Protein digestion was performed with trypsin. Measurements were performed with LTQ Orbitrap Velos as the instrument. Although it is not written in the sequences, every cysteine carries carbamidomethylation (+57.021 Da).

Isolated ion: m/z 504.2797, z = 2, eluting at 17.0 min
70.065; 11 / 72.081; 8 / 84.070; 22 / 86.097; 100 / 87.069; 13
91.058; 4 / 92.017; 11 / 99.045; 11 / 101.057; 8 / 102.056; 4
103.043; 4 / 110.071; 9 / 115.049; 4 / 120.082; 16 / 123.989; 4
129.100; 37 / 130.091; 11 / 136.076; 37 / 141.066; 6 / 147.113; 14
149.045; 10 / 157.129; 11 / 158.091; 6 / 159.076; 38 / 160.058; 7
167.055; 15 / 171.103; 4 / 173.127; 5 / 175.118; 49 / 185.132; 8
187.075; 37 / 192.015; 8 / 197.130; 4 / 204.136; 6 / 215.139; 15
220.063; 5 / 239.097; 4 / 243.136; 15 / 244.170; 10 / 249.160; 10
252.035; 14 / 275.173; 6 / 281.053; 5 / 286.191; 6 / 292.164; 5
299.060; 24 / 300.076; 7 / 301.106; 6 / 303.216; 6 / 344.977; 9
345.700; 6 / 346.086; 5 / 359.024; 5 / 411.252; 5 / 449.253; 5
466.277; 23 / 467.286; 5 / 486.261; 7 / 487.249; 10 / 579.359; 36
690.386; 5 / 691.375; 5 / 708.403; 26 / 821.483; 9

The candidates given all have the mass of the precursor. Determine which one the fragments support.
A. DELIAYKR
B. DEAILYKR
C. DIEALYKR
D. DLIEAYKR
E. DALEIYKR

It's E: DALEIYKR. The number of matched b and y ions is 3 for A, 4 for B, 4 for C, 3 for D and 8 for E.

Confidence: confident, 99%
Ion assignments:
m/z 86.097: imm. L/I
m/z 102.056: imm. E
m/z 136.076: imm. Y
m/z 158.091: y1-NH3
m/z 159.076: a2
m/z 175.118: y1
m/z 187.075: b2
m/z 286.191: y2-NH3
m/z 292.164: int YK
m/z 303.216: y2
m/z 345.700: y5-H2O++
m/z 411.252: y6++
m/z 449.253: y3-NH3
m/z 466.277: y3
m/z 579.359: y4
m/z 690.386: y5-H2O
m/z 691.375: y5-NH3
m/z 708.403: y5
m/z 821.483: y6